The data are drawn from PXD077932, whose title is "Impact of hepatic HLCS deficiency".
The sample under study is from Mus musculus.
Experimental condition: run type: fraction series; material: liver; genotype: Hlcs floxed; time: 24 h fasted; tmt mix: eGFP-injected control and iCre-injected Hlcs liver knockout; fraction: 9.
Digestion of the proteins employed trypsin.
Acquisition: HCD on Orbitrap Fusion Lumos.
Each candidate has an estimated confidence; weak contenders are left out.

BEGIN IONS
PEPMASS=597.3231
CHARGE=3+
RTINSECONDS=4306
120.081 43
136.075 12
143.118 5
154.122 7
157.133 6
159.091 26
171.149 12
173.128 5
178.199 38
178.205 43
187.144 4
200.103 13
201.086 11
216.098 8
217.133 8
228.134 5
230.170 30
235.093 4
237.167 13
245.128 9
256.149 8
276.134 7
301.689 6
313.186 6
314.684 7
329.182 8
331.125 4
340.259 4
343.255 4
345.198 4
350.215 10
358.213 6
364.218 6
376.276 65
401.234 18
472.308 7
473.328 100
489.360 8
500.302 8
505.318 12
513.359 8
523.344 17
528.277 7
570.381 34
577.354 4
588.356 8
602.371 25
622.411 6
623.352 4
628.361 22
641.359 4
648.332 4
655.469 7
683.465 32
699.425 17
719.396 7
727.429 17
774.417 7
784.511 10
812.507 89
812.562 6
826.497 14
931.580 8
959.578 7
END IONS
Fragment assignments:
y1 +K(+229.16): 376.276
y2 +P: 473.328
y2^2: 237.167
y3 +D: 588.356
y4 +M: 719.396
b2 +IN: 228.134
b3 +T: 329.182
b6 +LQA: 641.359
b6-H2O: 623.352
LQA internal: 313.186
imm. W: 159.091
intact tag: 230.170
Candidate: INTLQAIWMMDPK(+229.16) (confident, 99%)
Mods: a TMT 6/10/11-plex tag on K13; Molecular formula: C78[13C]4H133N18[15N]O21S2; Calculated monoisotopic mass: 1788.9469 Da; Precursor mass error: +0.3 ppm; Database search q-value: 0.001; From protein: Heat shock protein 75 kDa, mitochondrial (Trap1, Q9CQN1); Protein's organism: Mus musculus